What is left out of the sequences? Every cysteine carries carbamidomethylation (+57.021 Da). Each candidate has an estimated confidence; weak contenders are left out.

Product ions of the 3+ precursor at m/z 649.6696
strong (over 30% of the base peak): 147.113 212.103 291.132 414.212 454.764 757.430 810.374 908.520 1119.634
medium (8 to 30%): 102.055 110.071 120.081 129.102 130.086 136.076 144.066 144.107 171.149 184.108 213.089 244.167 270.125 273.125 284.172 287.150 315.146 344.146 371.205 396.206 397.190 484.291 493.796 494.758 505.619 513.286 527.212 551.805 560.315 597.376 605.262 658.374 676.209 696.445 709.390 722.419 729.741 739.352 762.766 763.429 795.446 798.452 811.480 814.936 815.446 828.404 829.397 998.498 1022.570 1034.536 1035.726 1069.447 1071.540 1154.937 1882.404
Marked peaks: 147.113 [y1], 284.172 [y2], 371.205 [y3], 484.291 [y4], 597.376 [y5], 696.445 [y6], 811.480 [y7], 908.520 [y8], 454.764 [y8++], 1022.570 [y9], 1119.634 [y10], 560.315 [y10++], 315.146 [b2], 414.212 [b3], 513.286 [b4], 828.404 [b7], 129.102 [y1-H2O], 130.086 [y1-NH3], 551.805 [y10-NH3++], 396.206 [b3-H2O], 397.190 [b3-NH3], 739.352 [b6-H2O], 810.374 [b7-H2O], 287.150 [a2], 184.108 [int(PN-CO)], 212.103 [int(PN)], 213.089 [int(PD)], 344.146 [int(VED)], 102.055 [imm(E)], 110.071 [imm(H)]
Leading candidate: QWVVEDAPNPDVLLSHK
Reliability: 99%
Alternative assignments: none in contention
PTMs: none
Chemical formula: C88H135N23O27
Mass error: -1.4 ppm
Matched intensity: 55%
Cleavages seen: 13 of 16
Taxon: Homo sapiens
Precursor neutral mass: 1945.987 Da
Order not shown by the fragments: Q1-W2, E5-A7

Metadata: Taxonomy: Homo sapiens. Fragmentation mode: HCD.